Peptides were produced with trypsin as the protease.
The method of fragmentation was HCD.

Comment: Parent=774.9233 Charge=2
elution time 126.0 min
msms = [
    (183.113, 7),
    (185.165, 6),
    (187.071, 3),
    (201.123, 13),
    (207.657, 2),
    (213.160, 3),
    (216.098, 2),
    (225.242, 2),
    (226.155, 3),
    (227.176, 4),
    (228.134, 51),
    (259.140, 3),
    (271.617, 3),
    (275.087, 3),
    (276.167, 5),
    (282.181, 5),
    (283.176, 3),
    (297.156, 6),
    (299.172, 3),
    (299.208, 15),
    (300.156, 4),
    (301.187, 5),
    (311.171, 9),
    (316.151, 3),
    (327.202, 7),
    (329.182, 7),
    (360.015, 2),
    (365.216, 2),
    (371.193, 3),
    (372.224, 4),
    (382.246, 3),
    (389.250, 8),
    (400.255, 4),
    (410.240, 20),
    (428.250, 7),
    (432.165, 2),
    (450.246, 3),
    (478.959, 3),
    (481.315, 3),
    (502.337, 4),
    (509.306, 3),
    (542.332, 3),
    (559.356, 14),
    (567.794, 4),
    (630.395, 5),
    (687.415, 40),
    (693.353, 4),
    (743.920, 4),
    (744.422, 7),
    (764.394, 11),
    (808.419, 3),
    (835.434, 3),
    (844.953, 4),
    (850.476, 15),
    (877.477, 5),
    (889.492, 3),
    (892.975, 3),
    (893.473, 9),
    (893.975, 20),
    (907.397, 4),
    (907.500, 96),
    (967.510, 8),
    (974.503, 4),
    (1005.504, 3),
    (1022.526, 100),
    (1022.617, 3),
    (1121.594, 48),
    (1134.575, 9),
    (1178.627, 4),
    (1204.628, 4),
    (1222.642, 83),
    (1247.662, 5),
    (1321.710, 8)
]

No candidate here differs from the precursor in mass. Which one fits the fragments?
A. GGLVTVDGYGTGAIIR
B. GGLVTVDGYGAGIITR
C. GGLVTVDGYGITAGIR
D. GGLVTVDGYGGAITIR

Option: B; peptide: GGLVTVDGYGAGIITR. Count the b and y ions that match: 11 for A, 15 for B, 12 for C and 13 for D.

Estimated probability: 99%
Ion assignments: internal VT-18 = 183.113 | internal LV-28 = 185.165 | internal VT = 201.123 | internal LV = 213.160 | internal II = 227.176 | b3 = 228.134 | y2-17 = 259.140 | y2 = 276.167 | internal GAGI = 299.172 | a4 = 299.208 | internal TVD = 316.151 | b4 = 327.202 | y3-17 = 372.224 | y3 = 389.250 | a5 = 400.255 | b5-18 = 410.240 | b5 = 428.250 | y4 = 502.337 | b6-18 = 509.306 | y5-17 = 542.332 | y5 = 559.356 | y6 = 630.395 | y7 = 687.415 | y8 = 850.476 | y9-18 = 889.492 | y9 = 907.500 | y10-17 = 1005.504 | y10 = 1022.526 | y11 = 1121.594 | y12-18 = 1204.628 | y12 = 1222.642 | y13 = 1321.710